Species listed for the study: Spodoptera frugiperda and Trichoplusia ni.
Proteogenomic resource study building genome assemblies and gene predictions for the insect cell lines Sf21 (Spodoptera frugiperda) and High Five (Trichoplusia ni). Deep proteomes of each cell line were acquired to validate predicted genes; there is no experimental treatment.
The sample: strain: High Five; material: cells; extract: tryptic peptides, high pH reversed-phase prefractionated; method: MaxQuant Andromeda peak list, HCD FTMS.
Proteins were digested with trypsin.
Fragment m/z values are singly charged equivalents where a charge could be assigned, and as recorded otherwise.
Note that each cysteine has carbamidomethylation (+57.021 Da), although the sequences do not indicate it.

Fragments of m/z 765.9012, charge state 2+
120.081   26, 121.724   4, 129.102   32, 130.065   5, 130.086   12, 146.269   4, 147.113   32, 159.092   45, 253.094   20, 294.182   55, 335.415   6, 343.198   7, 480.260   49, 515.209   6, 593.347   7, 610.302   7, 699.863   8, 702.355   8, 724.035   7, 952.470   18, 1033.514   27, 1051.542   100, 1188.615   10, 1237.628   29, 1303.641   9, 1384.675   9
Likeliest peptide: KVDHLEETVWFK
Probability: 0.99
Lower-ranked matches: none found
PTMs: none | Elemental formula: C72H107N17O20 | Calculated monoisotopic mass: 1529.7878 Da | Error: +0.0 ppm | Matched intensity: 91% | Protein match: 2-(3-amino-3-carboxypropyl)histidine synthase subunit 2 (LOC113496665, A0A7E5VTW6) | Species: Trichoplusia ni | Observed mass: 1529.788 Da
Ions assigned: 1051.542: b9; 294.182: y2; 480.260: b4; 159.092: imm. W; 129.102: y1-18; 147.113: y1; 1237.628: b10; 1033.514: b9-18; 120.081: imm. F; 253.094: internal DH; 952.470: b8; 130.086: y1-17; 1188.615: y9; 1384.675: b11; 1303.641: y10; 593.347: b5; 343.198: b3; 610.302: b10-18^2+